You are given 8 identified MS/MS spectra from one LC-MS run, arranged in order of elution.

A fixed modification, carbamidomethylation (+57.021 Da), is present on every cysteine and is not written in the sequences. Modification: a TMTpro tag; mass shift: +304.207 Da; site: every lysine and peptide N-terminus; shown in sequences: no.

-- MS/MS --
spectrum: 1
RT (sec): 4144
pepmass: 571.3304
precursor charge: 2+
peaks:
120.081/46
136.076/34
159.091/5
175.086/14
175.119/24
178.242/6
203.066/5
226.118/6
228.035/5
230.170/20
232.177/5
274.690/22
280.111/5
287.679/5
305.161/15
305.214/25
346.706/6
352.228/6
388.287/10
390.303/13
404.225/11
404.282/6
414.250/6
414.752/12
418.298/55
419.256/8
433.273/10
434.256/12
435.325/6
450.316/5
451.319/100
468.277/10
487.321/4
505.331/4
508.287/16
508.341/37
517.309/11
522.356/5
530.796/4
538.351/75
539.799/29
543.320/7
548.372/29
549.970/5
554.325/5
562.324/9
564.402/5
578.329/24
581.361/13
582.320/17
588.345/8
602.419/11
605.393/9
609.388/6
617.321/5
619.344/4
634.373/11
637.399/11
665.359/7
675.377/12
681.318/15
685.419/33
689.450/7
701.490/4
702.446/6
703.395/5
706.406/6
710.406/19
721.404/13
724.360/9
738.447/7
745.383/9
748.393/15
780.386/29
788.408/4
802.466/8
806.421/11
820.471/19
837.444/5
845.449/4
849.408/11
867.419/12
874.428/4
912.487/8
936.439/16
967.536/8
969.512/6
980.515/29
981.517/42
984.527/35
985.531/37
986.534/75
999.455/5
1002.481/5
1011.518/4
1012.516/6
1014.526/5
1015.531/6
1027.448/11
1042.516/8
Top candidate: LSESVFR (strong)
Chemical formula: C45[13C]7H85N11[15N]2O15
Backbone bonds with an ion: 6 of 6
Taxon: Homo sapiens
Precursor neutral mass: 1140.646 Da
Peak identities: [(418.298, "b1"), (120.081, "immonium F"), (305.214, "tag ion"), (175.119, "y1"), (820.471, "b5"), (508.287, "y4"), (305.161, "y2-NH3"), (721.404, "b4"), (390.303, "a1"), (404.225, "y3-NH3"), (634.373, "b3"), (724.360, "y6"), (562.324, "p-H2O(2+)"), (802.466, "b5-H2O"), (967.536, "b6"), (703.395, "b4-H2O"), (505.331, "b2"), (487.321, "b2-H2O")]

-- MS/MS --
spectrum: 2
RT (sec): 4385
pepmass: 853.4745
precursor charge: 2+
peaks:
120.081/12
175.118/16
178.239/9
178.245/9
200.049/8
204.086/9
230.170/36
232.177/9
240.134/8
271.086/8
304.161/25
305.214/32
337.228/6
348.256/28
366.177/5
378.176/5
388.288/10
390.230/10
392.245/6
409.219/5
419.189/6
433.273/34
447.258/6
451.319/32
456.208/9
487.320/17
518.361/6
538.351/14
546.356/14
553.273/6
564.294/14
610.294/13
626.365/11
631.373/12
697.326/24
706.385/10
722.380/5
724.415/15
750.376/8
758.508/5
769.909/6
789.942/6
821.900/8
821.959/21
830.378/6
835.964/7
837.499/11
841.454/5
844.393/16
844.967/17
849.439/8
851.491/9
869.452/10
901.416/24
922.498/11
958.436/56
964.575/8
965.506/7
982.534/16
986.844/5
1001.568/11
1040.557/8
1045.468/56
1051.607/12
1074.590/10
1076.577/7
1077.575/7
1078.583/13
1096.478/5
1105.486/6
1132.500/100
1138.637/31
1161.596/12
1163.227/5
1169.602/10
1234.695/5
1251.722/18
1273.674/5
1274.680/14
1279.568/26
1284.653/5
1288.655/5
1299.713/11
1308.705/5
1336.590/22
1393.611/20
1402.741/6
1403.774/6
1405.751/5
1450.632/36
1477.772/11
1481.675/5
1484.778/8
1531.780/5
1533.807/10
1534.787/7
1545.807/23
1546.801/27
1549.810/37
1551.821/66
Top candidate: QICYLGESK (strong)
Chemical formula: C63[13C]14H126N14[15N]4O22S
Backbone bonds with an ion: 7 of 8
Taxon: Homo sapiens
Precursor neutral mass: 1704.934 Da
Peak identities: [(433.273, "b1"), (451.319, "y1"), (305.214, "tag ion"), (844.967, "p-NH3(2+)"), (982.534, "b5"), (724.415, "y4"), (546.356, "b2"), (538.351, "y2"), (837.499, "y5"), (706.385, "b3"), (869.452, "b4"), (965.506, "b5-NH3"), (518.361, "a2"), (1273.674, "y8"), (841.454, "a4")]

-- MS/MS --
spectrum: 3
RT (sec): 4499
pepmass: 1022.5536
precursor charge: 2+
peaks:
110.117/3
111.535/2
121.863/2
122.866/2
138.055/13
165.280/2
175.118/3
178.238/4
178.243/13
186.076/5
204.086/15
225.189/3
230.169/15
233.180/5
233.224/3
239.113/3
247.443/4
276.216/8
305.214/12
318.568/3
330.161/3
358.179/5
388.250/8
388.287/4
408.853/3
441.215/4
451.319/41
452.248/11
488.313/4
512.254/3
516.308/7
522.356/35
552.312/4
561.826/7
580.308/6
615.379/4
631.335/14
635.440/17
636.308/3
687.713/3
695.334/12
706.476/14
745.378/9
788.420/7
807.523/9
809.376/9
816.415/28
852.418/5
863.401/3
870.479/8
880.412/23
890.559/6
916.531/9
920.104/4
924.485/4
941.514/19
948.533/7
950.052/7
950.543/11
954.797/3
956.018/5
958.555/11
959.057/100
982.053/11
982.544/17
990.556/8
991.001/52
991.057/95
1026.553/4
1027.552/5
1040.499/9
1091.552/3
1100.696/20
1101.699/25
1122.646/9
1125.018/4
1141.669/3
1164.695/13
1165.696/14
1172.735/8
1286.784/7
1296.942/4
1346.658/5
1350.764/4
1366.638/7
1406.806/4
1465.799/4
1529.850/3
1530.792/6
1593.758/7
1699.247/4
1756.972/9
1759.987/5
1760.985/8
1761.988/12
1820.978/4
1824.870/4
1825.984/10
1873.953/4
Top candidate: M(ox)QDNAPLM(ox)TALAK (very strong)
Chemical formula: C75[13C]14H152N18[15N]4O27S2
Backbone bonds with an ion: 10 of 12
Taxon: Homo sapiens
Precursor neutral mass: 2043.093 Da
Peak identities: [(451.319, "y1"), (522.356, "y2"), (816.415, "b5-CH4SO"), (1101.699, "y8-CH4SO isotope"), (880.412, "b5"), (1100.696, "y8-CH4SO"), (635.440, "y3"), (631.335, "b3-CH4SO"), (1165.696, "y8 isotope"), (706.476, "y4"), (1164.695, "y8"), (305.214, "tag ion"), (695.334, "b3"), (452.248, "b1"), (745.378, "b4-CH4SO"), (807.523, "y5"), (809.376, "b4"), (990.556, "p-CH4SO(2+)"), (516.308, "b2-CH4SO"), (788.420, "y12-NH3(2+)"), (580.308, "b2"), (890.559, "y6-CH4SO"), (852.418, "a5"), (1027.552, "b7-CH4SO isotope"), (1026.553, "b7-CH4SO"), (552.312, "a2")]

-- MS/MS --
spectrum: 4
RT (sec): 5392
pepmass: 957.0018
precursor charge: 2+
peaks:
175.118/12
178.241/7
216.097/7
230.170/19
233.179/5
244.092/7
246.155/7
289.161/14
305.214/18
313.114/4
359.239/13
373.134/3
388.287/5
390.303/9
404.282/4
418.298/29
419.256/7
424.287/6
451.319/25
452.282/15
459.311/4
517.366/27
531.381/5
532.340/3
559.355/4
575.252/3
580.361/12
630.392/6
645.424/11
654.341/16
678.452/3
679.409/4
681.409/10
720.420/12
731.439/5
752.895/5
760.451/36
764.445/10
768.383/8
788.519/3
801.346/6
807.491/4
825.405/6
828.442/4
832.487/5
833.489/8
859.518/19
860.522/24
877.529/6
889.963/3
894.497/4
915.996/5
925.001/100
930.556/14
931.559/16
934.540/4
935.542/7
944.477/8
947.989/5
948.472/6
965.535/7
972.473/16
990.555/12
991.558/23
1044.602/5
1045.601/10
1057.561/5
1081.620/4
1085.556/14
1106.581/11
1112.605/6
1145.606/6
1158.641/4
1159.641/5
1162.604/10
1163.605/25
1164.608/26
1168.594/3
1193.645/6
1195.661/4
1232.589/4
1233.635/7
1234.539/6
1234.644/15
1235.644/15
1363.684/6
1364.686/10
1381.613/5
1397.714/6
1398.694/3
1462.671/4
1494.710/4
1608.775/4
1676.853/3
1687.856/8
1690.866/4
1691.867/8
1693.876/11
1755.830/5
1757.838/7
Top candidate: FSDNGFLM(ox)TEK (very strong)
Chemical formula: C73[13C]14H135N15[15N]4O26S
Backbone bonds with an ion: 9 of 10
Taxon: Homo sapiens
Precursor neutral mass: 1911.989 Da
Peak identities: [(925.001, "p-CH4SO(2+)"), (451.319, "y1"), (305.214, "tag ion"), (654.341, "b3"), (972.473, "b6"), (452.282, "b1"), (1085.556, "b7"), (580.361, "y2"), (764.445, "y4-CH4SO"), (681.409, "y3"), (768.383, "b4"), (944.477, "a6"), (877.529, "y5-CH4SO"), (424.287, "a1"), (1397.714, "y10-CH4SO"), (825.405, "b5"), (1057.561, "a7"), (947.989, "p-H2O(2+)"), (1195.661, "y8-CH4SO"), (1081.620, "y7-CH4SO"), (1232.589, "b8"), (1462.671, "b10"), (828.442, "y4"), (1168.594, "b8-CH4SO")]

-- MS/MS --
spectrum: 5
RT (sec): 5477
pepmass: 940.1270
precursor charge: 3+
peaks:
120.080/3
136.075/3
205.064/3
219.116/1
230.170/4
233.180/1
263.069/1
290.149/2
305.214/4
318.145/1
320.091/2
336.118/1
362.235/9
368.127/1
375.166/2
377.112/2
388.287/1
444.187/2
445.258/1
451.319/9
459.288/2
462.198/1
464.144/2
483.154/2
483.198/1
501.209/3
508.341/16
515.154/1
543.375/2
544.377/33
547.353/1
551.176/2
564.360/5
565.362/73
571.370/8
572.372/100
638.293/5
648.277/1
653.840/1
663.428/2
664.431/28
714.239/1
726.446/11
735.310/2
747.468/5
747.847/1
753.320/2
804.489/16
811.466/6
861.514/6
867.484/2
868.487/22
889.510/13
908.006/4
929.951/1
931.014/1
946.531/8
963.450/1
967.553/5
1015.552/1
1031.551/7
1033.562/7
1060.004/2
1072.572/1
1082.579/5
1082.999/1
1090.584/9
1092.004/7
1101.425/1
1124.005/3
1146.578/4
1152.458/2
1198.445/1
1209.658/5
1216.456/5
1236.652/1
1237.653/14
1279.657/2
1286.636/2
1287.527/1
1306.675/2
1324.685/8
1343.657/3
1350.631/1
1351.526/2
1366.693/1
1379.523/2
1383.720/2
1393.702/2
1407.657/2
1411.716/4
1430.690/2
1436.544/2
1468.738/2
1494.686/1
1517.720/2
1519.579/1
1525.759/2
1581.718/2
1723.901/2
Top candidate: GPIPGYGSGFSSGGM(ox)DYGM(ox)VGGK (very strong)
Chemical formula: C111[13C]14H190N26[15N]4O39S2
Backbone bonds with an ion: 21 of 22
Taxon: Homo sapiens
Precursor neutral mass: 2817.359 Da
Peak identities: [(572.372, "b3"), (565.362, "y3"), (544.377, "a3"), (664.431, "y4"), (868.487, "y6"), (804.489, "y6-CH4SO"), (508.341, "y2"), (1237.653, "b10"), (889.510, "b6"), (726.446, "b5"), (1090.584, "b9"), (451.319, "y1"), (362.235, "b1"), (1324.685, "b11"), (946.531, "b7"), (1033.562, "b8"), (1031.551, "y7"), (1092.004, "y20-CH4SO(2+)"), (861.514, "a6"), (811.466, "y5"), (967.553, "y7-CH4SO"), (1209.658, "a10"), (747.468, "y5-CH4SO"), (1082.579, "y8-CH4SO"), (1146.578, "y8"), (1411.716, "b12"), (305.214, "tag ion"), (136.075, "immonium Y"), (120.080, "immonium F"), (1343.657, "y11-CH4SO"), (205.064, "int(GM(ox))"), (1124.005, "y20(2+)"), (377.112, "int(GGM(ox)D)"), (1525.759, "b14"), (375.166, "int(PGYG)"), (1517.720, "y13-CH4SO"), (1468.738, "b13"), (320.091, "int(GM(ox)D)"), (459.288, "b2"), (1393.702, "b12-H2O"), (1306.675, "b11-H2O"), (1430.690, "y12-CH4SO"), (1407.657, "y11"), (483.154, "int(GM(ox)DY)"), (1286.636, "y10-CH4SO"), (1581.718, "y13"), (1383.720, "a12"), (747.847, "y12(2+)"), (263.069, "int(M(ox)D)"), (368.127, "int(YGM(ox))"), (1494.686, "y12"), (1015.552, "b8-H2O"), (336.118, "int(DYG)"), (462.198, "int(PGYGS)"), (318.145, "int(PGY)"), (1350.631, "y10"), (1072.572, "b9-H2O"), (547.353, "y3-H2O")]

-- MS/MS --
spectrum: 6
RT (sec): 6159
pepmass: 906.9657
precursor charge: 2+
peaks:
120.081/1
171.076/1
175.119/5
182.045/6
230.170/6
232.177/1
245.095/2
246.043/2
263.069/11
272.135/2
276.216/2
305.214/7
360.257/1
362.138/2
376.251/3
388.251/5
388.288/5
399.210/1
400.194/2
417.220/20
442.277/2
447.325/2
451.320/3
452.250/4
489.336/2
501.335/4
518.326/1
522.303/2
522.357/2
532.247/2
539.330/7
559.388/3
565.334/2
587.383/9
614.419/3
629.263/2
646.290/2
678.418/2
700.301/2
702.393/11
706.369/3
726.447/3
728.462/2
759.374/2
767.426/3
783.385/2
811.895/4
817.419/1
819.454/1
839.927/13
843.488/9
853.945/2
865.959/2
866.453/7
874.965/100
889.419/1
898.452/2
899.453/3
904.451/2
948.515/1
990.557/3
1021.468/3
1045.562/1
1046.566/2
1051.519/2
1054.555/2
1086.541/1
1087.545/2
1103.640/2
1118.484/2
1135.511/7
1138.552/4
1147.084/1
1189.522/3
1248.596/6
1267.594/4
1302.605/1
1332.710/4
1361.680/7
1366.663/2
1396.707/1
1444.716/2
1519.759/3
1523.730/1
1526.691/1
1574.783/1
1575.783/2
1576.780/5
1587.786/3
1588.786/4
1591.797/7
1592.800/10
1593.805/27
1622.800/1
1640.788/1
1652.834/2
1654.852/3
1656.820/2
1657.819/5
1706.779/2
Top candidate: M(ox)LLNDFLNDQNR (very strong)
Chemical formula: C71[13C]7H126N20[15N]2O25S
Backbone bonds with an ion: 9 of 11
Taxon: Homo sapiens
Precursor neutral mass: 1811.917 Da
Peak identities: [(874.965, "p-CH4SO(2+)"), (417.220, "y3"), (843.488, "b5-CH4SO"), (1361.680, "y11"), (1135.511, "y9"), (305.214, "tag ion"), (1248.596, "y10"), (175.119, "y1"), (452.250, "b1"), (501.335, "b2-CH4SO"), (1332.710, "b9-CH4SO"), (990.557, "b6-CH4SO"), (614.419, "b3-CH4SO"), (1021.468, "y8"), (1103.640, "b7-CH4SO"), (565.334, "b2"), (759.374, "y6"), (1054.555, "b6"), (646.290, "y5"), (728.462, "b4-CH4SO"), (898.452, "p-NH3(2+)"), (400.194, "y3-NH3"), (532.247, "y4"), (629.263, "y5-NH3"), (272.135, "y2-NH3"), (678.418, "b3"), (1118.484, "y9-NH3"), (399.210, "y3-H2O"), (889.419, "y7-NH3"), (120.081, "immonium F"), (1396.707, "b9")]

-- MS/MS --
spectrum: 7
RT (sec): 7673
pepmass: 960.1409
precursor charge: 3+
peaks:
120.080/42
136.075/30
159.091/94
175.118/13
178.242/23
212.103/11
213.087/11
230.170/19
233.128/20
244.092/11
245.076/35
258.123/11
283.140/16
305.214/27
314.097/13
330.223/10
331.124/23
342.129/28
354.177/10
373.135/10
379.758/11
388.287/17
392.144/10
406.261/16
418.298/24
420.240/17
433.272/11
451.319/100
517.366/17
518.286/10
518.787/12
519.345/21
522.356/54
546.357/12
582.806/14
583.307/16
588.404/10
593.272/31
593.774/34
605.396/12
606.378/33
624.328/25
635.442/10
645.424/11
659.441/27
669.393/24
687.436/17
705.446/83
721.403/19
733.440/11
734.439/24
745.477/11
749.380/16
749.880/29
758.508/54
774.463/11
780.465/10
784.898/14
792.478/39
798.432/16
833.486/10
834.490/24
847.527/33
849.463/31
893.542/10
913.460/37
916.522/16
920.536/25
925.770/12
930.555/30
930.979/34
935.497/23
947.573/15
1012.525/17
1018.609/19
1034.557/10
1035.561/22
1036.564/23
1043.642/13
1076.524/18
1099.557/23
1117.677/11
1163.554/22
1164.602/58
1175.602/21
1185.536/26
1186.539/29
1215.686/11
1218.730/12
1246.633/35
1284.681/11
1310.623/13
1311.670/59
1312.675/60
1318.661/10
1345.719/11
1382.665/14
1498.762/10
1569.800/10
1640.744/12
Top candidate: TLSVSQDEFWAFSYDEM(ox)AK (very strong)
Chemical formula: C118[13C]14H194N24[15N]4O41S
Backbone bonds with an ion: 17 of 18
Taxon: Homo sapiens
Precursor neutral mass: 2877.401 Da
Peak identities: [(451.319, "y1"), (159.091, "immonium W"), (705.446, "b4"), (1312.675, "b9 isotope"), (1311.670, "b9"), (1164.602, "b8"), (522.356, "y2"), (120.080, "immonium F"), (792.478, "b5"), (913.460, "y5"), (1246.633, "y8-CH4SO"), (606.378, "b3"), (849.463, "y5-CH4SO"), (136.075, "immonium Y"), (305.214, "tag ion"), (920.536, "b6"), (734.439, "y4-CH4SO"), (669.393, "y3"), (1099.557, "y7-CH4SO"), (1036.564, "b7 isotope"), (331.124, "int(SQD)"), (1163.554, "y7"), (1035.561, "b7"), (519.345, "b2"), (1076.524, "y6"), (687.436, "b4-H2O"), (1012.525, "y6-CH4SO"), (798.432, "y4"), (406.261, "b1"), (1310.623, "y8"), (605.396, "y3-CH4SO"), (774.463, "b5-H2O"), (392.144, "int(DEF)"), (373.135, "int(QDE)")]

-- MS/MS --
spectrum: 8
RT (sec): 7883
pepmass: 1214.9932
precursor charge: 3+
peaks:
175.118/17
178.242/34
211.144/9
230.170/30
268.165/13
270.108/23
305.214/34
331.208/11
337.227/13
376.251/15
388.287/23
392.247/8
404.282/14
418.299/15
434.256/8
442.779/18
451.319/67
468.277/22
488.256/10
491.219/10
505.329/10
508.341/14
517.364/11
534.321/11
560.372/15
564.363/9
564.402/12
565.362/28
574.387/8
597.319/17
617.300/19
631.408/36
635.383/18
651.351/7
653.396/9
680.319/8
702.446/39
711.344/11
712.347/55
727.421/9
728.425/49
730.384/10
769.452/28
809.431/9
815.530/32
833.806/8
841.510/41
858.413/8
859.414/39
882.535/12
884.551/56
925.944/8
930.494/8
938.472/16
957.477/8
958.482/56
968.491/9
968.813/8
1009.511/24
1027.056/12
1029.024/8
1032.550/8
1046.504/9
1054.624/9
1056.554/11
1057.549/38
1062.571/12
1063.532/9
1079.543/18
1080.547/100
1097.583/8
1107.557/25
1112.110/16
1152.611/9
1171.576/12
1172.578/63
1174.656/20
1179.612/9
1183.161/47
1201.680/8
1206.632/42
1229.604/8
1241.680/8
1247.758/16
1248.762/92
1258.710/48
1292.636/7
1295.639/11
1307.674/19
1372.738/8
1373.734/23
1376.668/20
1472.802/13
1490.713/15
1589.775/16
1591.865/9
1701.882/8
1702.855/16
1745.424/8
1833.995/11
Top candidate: SLAEDFAEQPIKDAVITVPVFFNQAER (strong)
Chemical formula: C154[13C]14H262N36[15N]4O49
Backbone bonds with an ion: 11 of 26
Taxon: Homo sapiens
Precursor neutral mass: 3641.958 Da
Peak identities: [(1206.632, "y10"), (305.214, "tag ion"), (1107.557, "y9"), (1174.656, "y18(2+)"), (1307.674, "y11"), (617.300, "y5"), (175.118, "y1"), (1112.110, "b15(2+)"), (1062.571, "b14(2+)"), (1027.056, "b13(2+)"), (1295.639, "b9"), (505.329, "b2"), (392.247, "b1")]

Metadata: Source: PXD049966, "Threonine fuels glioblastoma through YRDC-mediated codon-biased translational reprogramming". This sample is of Homo sapiens origin. Sample conditions: strain: GSC456; material: glioblastoma stem cells; health: glioblastoma; fraction: 04. Peptides were produced with trypsin as the protease. Spectra from Orbitrap Fusion Lumos, fragmentation method HCD.